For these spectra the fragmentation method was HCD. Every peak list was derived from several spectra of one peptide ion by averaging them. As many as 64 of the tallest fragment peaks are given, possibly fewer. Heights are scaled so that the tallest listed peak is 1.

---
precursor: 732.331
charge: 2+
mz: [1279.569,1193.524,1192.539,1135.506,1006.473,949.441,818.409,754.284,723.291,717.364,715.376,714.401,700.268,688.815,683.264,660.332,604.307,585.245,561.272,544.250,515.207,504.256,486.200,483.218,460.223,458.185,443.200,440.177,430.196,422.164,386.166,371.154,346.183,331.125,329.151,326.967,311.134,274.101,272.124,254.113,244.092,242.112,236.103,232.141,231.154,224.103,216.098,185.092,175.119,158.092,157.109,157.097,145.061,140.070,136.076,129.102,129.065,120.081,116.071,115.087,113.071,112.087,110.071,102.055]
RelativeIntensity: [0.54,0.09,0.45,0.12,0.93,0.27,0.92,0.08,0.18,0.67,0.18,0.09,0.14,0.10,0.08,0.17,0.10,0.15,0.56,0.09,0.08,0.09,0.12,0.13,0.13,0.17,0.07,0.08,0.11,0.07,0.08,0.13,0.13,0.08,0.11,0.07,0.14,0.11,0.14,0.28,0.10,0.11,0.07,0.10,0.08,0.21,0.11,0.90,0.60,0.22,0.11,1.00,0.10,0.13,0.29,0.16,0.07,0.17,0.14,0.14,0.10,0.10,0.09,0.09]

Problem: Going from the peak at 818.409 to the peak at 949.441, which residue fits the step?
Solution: The gap equals 131.032 and corresponds to methionine (M), which has a residue mass of 131.040.

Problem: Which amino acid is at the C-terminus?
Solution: Residue: arginine (R).

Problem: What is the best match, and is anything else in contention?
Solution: SPSGEGMTGVTNNGR
How sure: almost certain, 99%
Next best: n/a

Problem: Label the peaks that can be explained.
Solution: 102.055 (imm(E)), 112.087 (imm(R-NH3)), 145.061 (int. SG), 157.097 (a2), 157.109 (y1-H2O), 158.092 (y1-NH3), 175.119 (y1), 185.092 (b2), 216.098 (int. TN), 224.103 (int. PSG-H2O), 232.141 (y2), 242.112 (int. PSG), 244.092 (int. GEG), 254.113 (b3-H2O), 272.124 (b3), 274.101 (int. SGE), 311.134 (b4-H2O), 329.151 (b4), 331.125 (int. SGEG), 346.183 (y3), 371.154 (int. PSGE), 430.196 (a5), 440.177 (b5-H2O), 443.200 (y4-NH3), 458.185 (b5), 460.223 (y4), 515.207 (b6), 544.250 (y5-NH3), 561.272 (y5), 660.332 (y6), 688.815 (y14++), 717.364 (y7), 818.409 (y8), 949.441 (y9), 1006.473 (y10), 1135.506 (y11), 1192.539 (y12), 1193.524 (y12 13C), 1279.569 (y13)

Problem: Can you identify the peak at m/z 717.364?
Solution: The peak at m/z 717.364 comes from y7, that is, the last 7 residues (GVTNNGR), charge 1+.

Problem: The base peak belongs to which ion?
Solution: m/z 157.097 represents a2, namely the first 2 residues (SP), charge 1+, minus CO.

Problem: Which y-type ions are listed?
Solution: y1, y2, y3, y4, y5, y6, y7, y8, y9, y10, y11, y12, y13 and y14.